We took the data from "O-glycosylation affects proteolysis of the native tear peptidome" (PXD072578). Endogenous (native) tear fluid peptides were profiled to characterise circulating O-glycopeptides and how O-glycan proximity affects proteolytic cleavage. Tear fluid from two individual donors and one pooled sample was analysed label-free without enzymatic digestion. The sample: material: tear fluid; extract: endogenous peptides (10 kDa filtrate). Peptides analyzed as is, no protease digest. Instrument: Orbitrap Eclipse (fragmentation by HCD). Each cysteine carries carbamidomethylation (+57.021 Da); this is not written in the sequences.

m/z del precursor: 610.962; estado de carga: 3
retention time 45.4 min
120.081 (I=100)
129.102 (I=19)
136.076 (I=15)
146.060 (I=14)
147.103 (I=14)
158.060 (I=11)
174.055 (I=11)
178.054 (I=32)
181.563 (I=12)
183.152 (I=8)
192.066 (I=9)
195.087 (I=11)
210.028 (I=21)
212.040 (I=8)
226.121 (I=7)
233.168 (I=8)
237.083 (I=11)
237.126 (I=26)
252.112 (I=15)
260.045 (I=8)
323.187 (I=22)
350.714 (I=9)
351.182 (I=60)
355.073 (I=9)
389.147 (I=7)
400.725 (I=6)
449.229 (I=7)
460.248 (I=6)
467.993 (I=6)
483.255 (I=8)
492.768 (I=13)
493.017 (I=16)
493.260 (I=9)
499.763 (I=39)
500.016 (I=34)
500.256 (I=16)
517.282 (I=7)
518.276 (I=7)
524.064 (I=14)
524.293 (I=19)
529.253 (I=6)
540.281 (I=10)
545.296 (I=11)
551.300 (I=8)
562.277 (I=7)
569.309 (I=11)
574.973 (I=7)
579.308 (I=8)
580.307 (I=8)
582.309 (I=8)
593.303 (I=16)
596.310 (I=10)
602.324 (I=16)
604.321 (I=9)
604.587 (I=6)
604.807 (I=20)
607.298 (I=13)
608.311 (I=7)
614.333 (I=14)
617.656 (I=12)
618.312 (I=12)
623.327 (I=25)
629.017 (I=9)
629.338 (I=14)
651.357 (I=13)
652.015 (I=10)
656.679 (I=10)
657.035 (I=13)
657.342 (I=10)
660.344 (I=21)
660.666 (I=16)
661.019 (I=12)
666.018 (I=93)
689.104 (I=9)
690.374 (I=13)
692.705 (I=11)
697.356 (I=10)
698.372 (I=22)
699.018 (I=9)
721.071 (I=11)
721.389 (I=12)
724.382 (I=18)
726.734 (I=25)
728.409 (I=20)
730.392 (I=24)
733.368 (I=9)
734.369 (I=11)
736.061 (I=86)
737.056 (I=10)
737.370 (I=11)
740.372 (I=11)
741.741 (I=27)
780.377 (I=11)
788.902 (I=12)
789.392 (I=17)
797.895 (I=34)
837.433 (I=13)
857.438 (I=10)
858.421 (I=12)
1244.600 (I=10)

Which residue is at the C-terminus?
That is alanine (A).

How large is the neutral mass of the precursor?
M = (m/z − 1.00728) × 3 = 1829.864 Da.

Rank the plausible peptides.
HGGVPGGKQFIENGSEFA (very high, 99%)

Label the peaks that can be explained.
120.08 immonium F | 195.09 b2 | 237.13 y2 | 252.11 b3 | 323.19 a4 | 351.18 b4 | 483.26 b10^2 | 562.28 b7 | 604.32 b12^2 | 690.37 b8 | 733.37 b15^2 | 797.90 b16^2

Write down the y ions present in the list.
y2.

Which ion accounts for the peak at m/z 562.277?
What appears at m/z 562.277 is b7, namely the first 7 residues (HGGVPGG), charge 1+.

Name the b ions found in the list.
b2, b3, b4, b7, b8, b10, b12, b15 and b16.

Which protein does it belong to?
Extracellular glycoprotein lacritin (LACRT, Q9GZZ8), residues 107 to 124.